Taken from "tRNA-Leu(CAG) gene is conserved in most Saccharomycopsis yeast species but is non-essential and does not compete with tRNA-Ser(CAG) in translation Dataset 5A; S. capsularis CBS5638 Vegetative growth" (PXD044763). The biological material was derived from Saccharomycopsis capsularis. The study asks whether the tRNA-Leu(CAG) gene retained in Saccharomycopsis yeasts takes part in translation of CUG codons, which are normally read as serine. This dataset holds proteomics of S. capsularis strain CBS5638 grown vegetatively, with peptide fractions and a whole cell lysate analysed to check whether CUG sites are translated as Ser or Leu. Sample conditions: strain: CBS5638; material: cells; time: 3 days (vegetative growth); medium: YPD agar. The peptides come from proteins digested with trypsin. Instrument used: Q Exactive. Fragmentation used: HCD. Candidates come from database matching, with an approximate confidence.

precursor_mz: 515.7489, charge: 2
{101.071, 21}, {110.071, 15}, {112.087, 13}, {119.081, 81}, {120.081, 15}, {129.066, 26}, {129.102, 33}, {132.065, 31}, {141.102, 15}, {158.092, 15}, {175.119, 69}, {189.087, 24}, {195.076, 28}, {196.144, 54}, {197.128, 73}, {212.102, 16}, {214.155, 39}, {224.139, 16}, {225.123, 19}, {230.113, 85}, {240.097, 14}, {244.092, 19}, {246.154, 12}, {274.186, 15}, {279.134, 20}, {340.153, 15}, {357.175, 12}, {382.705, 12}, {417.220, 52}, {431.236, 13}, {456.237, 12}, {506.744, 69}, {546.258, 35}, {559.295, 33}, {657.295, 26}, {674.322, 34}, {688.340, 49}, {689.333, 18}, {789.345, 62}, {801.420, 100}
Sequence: QLDQEGNAR
ID confidence: 99%
Theoretical neutral mass: 1029.4839 Da
Error: -0.7 ppm
Intensity explained: 39%
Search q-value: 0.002
Order not fixed by the main ion series: Q1-L2, G6-N7
Peaks accounted for: {"a1": 101.071, "immonium R-17": 112.087, "y1-17": 158.092, "y1": 175.119, "a2": 214.155, "b2-18": 224.139, "b2-17": 225.123, "y2": 246.154, "b3-17": 340.153, "b3": 357.175, "y4": 417.220, "precursor-18^2": 506.744, "y5": 546.258, "y6-17": 657.295, "y6": 674.322, "y7": 789.345}